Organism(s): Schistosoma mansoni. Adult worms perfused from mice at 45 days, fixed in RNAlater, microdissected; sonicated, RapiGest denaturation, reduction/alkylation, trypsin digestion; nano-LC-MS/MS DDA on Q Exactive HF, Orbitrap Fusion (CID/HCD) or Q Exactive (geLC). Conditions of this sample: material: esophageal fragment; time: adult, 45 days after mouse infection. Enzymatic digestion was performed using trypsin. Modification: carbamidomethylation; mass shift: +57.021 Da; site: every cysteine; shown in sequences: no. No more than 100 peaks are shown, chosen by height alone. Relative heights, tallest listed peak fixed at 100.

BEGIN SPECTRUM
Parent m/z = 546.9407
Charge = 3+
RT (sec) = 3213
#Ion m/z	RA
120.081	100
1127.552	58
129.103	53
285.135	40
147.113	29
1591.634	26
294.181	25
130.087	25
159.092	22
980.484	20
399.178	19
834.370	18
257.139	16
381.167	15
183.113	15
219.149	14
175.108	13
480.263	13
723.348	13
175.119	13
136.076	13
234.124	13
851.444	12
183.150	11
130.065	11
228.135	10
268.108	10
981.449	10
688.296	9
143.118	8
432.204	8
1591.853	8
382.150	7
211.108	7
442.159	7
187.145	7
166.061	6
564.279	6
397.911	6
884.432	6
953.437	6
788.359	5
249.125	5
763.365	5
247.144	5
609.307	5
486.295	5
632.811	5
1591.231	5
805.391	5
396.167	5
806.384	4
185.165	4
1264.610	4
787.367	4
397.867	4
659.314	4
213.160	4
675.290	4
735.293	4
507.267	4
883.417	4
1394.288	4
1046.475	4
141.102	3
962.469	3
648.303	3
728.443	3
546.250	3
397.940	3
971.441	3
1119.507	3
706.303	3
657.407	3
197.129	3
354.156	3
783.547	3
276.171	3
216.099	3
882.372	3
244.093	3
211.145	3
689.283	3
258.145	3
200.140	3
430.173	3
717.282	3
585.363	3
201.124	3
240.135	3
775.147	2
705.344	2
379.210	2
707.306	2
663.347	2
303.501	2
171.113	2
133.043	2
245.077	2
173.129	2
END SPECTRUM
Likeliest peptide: INFHFEKNEWFK
Estimated confidence: 99%
Modified residues: none
Molecular formula: C80H107N19O19
Mass error: +0.7 ppm
Matched intensity: 56%
Backbone bonds with an ion: 11 of 11
Species: Schistosoma mansoni
Measured neutral mass: 1637.800 Da
Order not fixed by the main ion series: none
Identified fragments:
- 120.08: Imm-F
- 129.10: y1-18
- 130.09: y1-17
- 147.11: y1
- 159.09: Imm-W
- 200.14: a2
- 211.11: b2-17
- 216.10: int(NE-28)
- 228.14: b2
- 240.14: int(EK-18)
- 244.09: int(NE)
- 257.14: int(FH-28)
- 258.15: int(EK)
- 276.17: y2-18
- 285.14: int(FH)
- 294.18: y2
- 399.18: int(NFH)
- 430.17: int(NEW)
- 432.20: int(FHF)
- 480.26: y3
- 546.25: int(NFHF)
- 564.28: y8(2+)
- 609.31: y4
- 632.81: y9(2+)
- 705.34: y5-18
- 723.35: y5
- 763.37: y11(2+)
- 851.44: y6
- 962.47: y7-18
- 980.48: y7
- 1127.55: y8
- 1264.61: y9